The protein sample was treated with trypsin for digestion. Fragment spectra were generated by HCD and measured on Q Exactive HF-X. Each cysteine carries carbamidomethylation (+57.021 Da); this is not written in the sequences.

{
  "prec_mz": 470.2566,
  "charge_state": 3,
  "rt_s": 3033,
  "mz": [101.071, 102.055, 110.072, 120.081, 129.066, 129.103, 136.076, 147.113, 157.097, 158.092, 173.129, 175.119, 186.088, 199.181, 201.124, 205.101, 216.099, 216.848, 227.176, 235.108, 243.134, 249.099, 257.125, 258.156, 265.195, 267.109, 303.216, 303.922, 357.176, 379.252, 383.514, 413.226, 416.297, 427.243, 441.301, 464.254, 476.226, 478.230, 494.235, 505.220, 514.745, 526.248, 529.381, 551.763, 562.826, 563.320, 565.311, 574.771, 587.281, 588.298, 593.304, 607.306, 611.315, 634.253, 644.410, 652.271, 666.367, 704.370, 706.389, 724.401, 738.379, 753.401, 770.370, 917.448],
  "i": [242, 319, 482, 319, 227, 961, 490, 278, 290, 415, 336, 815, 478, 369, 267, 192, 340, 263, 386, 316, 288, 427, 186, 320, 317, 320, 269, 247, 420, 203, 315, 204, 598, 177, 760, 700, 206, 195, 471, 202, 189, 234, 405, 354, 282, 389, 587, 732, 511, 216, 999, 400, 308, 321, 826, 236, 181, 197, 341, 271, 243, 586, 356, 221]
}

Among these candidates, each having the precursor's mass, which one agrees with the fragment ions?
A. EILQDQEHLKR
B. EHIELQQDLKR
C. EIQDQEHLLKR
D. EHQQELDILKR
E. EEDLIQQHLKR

The answer is D, EHQQELDILKR. b and y ions that find a matching peak: 4 for A, 4 for B, 6 for C, 9 for D and 3 for E.

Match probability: 0.99
Annotated peaks: y1 at 175.119; y2 at 303.216; y3 at 416.297; y4 at 529.381; y4++ at 265.195; y5 at 644.410; y6++ at 379.252; y10+++ at 427.243; b2 at 267.109; b5 at 652.271; y1-NH3 at 158.092; y9-H2O++ at 562.826; y9-NH3++ at 563.320; b2-H2O at 249.099; b4-H2O at 505.220; b5-H2O at 634.253; a1 at 102.055; prec-H2O+++ at 464.254; imm(Q) at 101.071; imm(H) at 110.072